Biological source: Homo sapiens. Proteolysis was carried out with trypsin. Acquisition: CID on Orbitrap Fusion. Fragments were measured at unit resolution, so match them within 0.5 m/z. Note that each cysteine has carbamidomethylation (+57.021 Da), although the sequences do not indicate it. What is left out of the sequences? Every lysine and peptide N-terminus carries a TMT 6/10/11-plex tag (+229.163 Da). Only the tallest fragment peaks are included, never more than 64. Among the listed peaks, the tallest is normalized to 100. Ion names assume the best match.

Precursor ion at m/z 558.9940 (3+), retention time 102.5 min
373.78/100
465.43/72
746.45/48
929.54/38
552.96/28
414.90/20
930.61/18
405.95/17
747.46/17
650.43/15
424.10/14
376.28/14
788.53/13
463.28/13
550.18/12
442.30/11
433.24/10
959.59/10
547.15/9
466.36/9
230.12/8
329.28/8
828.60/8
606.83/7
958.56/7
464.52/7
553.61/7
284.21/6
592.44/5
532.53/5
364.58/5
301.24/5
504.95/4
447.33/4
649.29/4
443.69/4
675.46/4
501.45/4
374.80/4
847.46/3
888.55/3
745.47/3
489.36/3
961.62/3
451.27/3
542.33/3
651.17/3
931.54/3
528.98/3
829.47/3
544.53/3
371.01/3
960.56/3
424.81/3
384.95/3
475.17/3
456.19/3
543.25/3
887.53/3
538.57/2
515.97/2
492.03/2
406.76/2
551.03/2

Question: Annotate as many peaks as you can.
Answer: 376.28 is y1+, 463.28 is y2+, 592.44 is y3+, 649.29 is y4+, 746.45 is y5+, 373.78 is y5++, 847.46 is y6+, 424.10 is y6++, 828.60 is b6+, 414.90 is b6++, 929.54 is b7+, 465.43 is b7++, 542.33 is b9++, 606.83 is b10++, 650.43 is b11++, 405.95 is b6-H2O++, 552.96 is precursor-H2O+++, 747.46 is y5+ isotope, 930.61 is b7+ isotope

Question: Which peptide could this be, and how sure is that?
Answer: SPITSLTPGESK (confidence 0.99)

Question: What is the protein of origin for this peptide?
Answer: Synaptotagmin-11 (SYT11, Q9BT88), residues 134 to 145.

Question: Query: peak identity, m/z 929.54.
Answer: m/z 929.54 is identified as b7+, representing the first 7 residues (SPITSLT), charge 1+.

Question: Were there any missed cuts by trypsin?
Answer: None present.